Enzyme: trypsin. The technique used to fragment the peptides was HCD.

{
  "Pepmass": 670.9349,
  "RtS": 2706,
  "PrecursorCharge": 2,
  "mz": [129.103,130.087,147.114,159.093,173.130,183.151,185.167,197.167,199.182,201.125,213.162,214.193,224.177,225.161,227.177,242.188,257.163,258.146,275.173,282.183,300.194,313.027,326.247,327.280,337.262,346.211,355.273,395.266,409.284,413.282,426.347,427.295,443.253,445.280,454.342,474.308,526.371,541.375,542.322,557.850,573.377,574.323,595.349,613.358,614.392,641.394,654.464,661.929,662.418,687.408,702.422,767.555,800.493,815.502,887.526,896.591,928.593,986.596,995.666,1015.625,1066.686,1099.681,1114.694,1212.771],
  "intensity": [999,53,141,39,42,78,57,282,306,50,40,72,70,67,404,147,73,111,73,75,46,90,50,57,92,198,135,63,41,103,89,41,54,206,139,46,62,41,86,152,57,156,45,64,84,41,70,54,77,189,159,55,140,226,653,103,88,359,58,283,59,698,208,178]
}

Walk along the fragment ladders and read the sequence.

The neutral mass calculated from the precursor m/z 670.9349 and charge 2+ is 1339.855 Da.

Start at 19.018 (water plus a proton) and follow the y series from the C-terminus:
y1 147.114: +128.096 = K
y2 275.173: +128.059 = Q
y3 346.211: +71.038 = A
y4 445.280: +99.069 = V
y5 574.323: +129.043 = E
y6 687.408: +113.085 = L/I
y7 800.493: +113.085 = L/I
y8 887.526: +87.033 = S
y9 986.596: +99.070 = V
y10 1099.681: +113.085 = L/I
y11 1212.771: +113.090 = L/I
End of the y ladder to MH+: 128.09 = K

b series (read from the N-terminus; start 1.007, a proton):
b2 242.188: +241.181 = a gap that may be K + L/I (this step gives no order)
b3 355.273: +113.085 = L/I
b4 454.342: +99.069 = V
b5 541.375: +87.033 = S
b6 654.464: +113.089 = L/I
b8 896.591: +242.127 = a gap that may be E + L/I, or K + N (this step gives no order)
b9 995.666: +99.075 = V
b10 1066.686: +71.020 = A
How far from the last b ion to MH+ minus water? 256.17 = a gap that may be K + Q (this step gives no order)

The peptide in the match is KILVSLIEVAQK, at 1339.844 Da by calculation. The steps do not tell L from I, so the letters chosen there are not shown by the ladders.

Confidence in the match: firm, 99%
Peak identities: 129.103 is y1-H2O | 130.087 is y1-NH3 | 147.114 is y1 | 173.130 is internal SL-CO | 185.167 is internal LV-CO | 199.182 is internal IL-CO | 201.125 is internal SL | 213.162 is internal LV | 214.193 is a2 | 224.177 is b2-H2O | 225.161 is b2-NH3 | 227.177 is internal IL | 242.188 is b2 | 257.163 is y2-H2O | 258.146 is y2-NH3 | 275.173 is y2 | 282.183 is internal LVS-H2O | 300.194 is internal LVS | 326.247 is internal ILV | 327.280 is a3 | 337.262 is b3-H2O | 346.211 is y3 | 355.273 is b3 | 413.282 is internal ILVS | 426.347 is a4 | 443.253 is internal SLIE | 445.280 is y4 | 454.342 is b4 | 541.375 is b5 | 574.323 is y5 | 654.464 is b6 | 661.929 is parent-H2O^2+ | 662.418 is parent-NH3^2+ | 687.408 is y6 | 800.493 is y7 | 887.526 is y8 | 896.591 is b8 | 986.596 is y9 | 995.666 is b9 | 1066.686 is b10 | 1099.681 is y10 | 1212.771 is y11